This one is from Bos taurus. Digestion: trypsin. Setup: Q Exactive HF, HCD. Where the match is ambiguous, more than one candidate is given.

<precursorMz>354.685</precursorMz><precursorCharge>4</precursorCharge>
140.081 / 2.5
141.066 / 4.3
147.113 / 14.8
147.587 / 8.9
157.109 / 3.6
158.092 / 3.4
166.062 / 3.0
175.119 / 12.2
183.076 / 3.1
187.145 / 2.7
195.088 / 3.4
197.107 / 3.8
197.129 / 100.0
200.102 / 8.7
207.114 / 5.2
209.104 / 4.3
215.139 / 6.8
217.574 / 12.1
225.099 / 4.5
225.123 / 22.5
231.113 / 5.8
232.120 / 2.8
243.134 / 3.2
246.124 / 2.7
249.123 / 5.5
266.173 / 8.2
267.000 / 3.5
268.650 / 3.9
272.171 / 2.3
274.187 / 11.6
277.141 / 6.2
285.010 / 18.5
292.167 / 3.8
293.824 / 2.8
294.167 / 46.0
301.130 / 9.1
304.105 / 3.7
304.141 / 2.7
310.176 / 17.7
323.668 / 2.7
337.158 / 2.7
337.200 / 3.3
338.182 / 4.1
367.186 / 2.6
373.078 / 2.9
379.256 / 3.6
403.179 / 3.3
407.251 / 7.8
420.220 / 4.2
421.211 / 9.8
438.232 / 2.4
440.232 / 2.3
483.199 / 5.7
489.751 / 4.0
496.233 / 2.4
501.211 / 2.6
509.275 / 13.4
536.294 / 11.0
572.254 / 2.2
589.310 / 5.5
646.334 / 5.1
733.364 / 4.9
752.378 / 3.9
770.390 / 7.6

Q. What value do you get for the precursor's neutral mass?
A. It is 1414.711 Da, since (m/z − 1.00728) × 4 gives that value.

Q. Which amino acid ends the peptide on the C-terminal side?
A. Lysine (K)

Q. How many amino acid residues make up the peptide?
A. Its length is 11 residues.

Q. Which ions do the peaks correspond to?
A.
y1	147.113
b2²⁺	147.587
a2	266.173
b4²⁺	268.650
b2-NH3	277.141
y2-H2O	292.167
b2	294.167
y2	310.176
y5²⁺	323.668
y8³⁺	337.158
y6²⁺	367.186
a3	379.256
b3	407.251
y3-NH3	421.211
y3	438.232
b8²⁺	489.751
y8-H2O²⁺	496.233
int. EFSH	501.211
y4	509.275
b4	536.294
y5	646.334
y6	733.364
b6-H2O	752.378
b6	770.390

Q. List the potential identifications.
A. RHLEFSHAQYK
Conf.: 99%

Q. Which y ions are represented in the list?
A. y1, y2, y3, y4, y5, y6 and y8.